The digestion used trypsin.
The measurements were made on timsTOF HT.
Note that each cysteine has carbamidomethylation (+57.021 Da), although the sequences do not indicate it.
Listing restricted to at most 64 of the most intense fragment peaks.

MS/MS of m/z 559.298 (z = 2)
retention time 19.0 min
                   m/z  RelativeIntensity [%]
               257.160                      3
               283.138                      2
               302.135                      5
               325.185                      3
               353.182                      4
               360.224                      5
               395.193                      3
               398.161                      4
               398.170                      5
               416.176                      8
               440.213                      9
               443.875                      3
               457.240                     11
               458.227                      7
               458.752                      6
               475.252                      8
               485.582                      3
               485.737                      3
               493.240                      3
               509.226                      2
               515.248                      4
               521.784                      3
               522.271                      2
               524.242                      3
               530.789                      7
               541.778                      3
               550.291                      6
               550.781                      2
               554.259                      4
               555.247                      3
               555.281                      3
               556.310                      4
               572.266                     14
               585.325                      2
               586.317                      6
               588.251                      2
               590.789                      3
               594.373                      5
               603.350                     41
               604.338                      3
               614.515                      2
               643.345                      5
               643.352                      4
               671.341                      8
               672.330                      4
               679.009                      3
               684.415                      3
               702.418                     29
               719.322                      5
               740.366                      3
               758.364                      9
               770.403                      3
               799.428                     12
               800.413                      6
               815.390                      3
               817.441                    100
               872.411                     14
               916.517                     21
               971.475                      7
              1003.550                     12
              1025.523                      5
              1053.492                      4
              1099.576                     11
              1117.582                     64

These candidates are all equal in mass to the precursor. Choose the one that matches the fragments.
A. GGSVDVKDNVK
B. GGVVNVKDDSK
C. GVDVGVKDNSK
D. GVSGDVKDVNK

A

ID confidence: 99%
Fragment matches:
m/z 283.138: b4-H2O
m/z 302.135: SVD internal
m/z 360.224: y3
m/z 398.170: b5-H2O
m/z 416.176: b5
m/z 457.240: y4-H2O
m/z 458.227: y4-NH3
m/z 458.752: y8++
m/z 475.252: y4
m/z 515.248: b6
m/z 521.784: y10-H2O++
m/z 522.271: y10-NH3++
m/z 530.789: y10++
m/z 550.291: precursor-H2O++
m/z 550.781: precursor-NH3++
m/z 585.325: y5-H2O
m/z 586.317: y5-NH3
m/z 603.350: y5
m/z 643.345: b7
m/z 684.415: y6-H2O
m/z 702.418: y6
m/z 740.366: b8-H2O
m/z 758.364: b8
m/z 799.428: y7-H2O
m/z 800.413: y7-NH3
m/z 817.441: y7
m/z 872.411: b9
m/z 916.517: y8
m/z 971.475: b10
m/z 1003.550: y9
m/z 1117.582: precursor